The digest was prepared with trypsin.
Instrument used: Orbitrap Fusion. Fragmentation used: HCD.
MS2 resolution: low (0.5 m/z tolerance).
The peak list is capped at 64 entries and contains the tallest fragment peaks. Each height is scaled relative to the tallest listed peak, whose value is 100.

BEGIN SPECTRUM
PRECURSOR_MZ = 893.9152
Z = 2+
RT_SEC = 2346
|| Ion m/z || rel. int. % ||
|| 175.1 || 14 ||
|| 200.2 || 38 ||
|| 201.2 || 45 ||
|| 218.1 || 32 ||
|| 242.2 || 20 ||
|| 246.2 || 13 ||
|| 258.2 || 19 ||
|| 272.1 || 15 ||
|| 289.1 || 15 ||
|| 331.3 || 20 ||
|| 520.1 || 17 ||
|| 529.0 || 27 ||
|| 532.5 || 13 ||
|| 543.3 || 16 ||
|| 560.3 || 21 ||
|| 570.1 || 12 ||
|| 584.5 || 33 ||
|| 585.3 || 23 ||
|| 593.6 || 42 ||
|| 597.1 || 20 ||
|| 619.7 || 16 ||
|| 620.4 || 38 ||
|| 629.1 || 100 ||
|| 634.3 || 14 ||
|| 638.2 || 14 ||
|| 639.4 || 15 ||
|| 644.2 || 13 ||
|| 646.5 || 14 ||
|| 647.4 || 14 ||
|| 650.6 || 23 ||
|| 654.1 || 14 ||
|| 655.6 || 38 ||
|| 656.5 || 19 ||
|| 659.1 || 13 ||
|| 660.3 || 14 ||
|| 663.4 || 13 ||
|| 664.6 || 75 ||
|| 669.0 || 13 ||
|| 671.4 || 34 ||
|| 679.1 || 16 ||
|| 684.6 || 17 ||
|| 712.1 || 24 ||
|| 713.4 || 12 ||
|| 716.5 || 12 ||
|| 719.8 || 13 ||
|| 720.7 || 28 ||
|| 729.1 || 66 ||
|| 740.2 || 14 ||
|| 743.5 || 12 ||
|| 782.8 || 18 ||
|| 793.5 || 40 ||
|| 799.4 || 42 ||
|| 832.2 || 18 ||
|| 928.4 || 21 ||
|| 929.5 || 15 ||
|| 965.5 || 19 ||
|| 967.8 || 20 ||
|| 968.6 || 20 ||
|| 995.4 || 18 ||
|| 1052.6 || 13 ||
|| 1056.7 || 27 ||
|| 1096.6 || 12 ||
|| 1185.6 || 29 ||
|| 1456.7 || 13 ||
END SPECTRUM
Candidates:
1. ERQEQQEQEAAELQA (confident)
Molecular formula: C71H115N23O31 | Monoisotopic mass: 1785.8129 Da | Precursor mass error: +1.6 ppm | Observed mass: 1785.816 Da | Termini: one end was not made by the enzyme | Order not fixed by the main ion series: E1-E4, Q14-A15
Identified fragments: 218.1 is y2, 331.3 is y3, 543.3 is b4, 671.4 is b5, 799.4 is b6, 928.4 is b7, 1056.7 is b8, 529.0 is b8++, 1185.6 is b9, 593.6 is b9++, 629.1 is b10++, 664.6 is b11++, 1456.7 is b12, 729.1 is b12++, 200.2 is y2-H2O, 201.2 is y2-NH3, 258.2 is a2, 929.5 is b7 M+1